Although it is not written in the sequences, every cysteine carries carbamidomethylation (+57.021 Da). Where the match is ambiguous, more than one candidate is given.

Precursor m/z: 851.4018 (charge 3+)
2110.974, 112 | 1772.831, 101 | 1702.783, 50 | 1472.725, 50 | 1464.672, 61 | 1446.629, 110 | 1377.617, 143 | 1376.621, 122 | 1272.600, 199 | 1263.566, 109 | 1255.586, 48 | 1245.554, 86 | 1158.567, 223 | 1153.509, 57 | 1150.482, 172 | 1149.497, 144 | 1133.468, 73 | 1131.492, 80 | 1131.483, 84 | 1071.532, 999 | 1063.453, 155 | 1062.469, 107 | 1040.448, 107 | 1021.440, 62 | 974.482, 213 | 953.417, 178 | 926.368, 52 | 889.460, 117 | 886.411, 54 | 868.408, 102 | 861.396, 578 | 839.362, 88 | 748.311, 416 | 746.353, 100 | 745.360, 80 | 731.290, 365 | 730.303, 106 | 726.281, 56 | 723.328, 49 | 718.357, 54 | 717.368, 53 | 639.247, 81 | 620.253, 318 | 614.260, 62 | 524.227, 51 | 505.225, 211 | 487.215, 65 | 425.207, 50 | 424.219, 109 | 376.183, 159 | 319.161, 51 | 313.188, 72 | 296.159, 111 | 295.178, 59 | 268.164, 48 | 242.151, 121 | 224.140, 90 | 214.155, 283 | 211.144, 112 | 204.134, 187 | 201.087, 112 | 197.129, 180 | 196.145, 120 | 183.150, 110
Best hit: QIQDRCQNILM(+15.99)QM(+15.99)LKDEDNK
Confidence: 0.60
Precursor neutral mass: 2551.184 Da
Ions assigned:
ion	m/z
y3	376.183
y4	505.225
y5	620.253
b2	242.151
y4-H2O	487.215
y12-H2O(2+)	746.353
b2-H2O	224.140
a2	214.155

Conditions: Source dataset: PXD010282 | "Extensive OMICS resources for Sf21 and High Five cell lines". Organisms in this study: Spodoptera frugiperda and Trichoplusia ni. The protease used was trypsin. Processing: isotope clusters collapsed and converted to charge 1; other peaks left as measured.